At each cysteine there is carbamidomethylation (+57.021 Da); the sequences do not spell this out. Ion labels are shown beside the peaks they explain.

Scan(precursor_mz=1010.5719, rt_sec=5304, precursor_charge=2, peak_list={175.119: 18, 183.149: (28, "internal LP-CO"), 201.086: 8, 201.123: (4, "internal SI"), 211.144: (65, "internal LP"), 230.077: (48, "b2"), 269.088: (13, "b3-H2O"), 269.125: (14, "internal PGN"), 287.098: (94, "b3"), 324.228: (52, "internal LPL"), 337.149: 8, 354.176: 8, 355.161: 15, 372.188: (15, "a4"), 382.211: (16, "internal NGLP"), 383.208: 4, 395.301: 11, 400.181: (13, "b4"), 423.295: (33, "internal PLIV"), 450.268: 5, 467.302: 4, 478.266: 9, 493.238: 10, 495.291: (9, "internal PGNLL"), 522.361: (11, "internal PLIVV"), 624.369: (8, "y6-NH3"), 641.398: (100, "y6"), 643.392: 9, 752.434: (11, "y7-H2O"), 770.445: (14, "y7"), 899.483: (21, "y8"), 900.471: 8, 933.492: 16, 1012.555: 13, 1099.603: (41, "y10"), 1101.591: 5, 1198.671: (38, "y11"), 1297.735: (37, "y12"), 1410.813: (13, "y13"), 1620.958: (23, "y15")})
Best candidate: DNGLPLIVVSIEEPGNLLK
Posterior probability: 99%
Next best: -
Mass error: +2.0 ppm
Share of listed intensity explained: 83%
Bonds covered: 10 of 18
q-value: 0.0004
Source protein: Uridylate kinase (pyrH, N0B1X8)
Protein positions: 211-229
Residues the ladder does not order: D1-N2, P5-L6, S10-I11, P14-K19

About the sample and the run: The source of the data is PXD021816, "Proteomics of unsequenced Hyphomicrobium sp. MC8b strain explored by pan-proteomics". The sample comes from Hyphomicrobium sp. MC8b. Sample details: strain: MC8b; material: cells; medium: mineral minimal medium; time: exponential phase; genome: PRJEB40967. Digestion was done with trypsin. The experiment used Q Exactive HF as its mass spectrometer.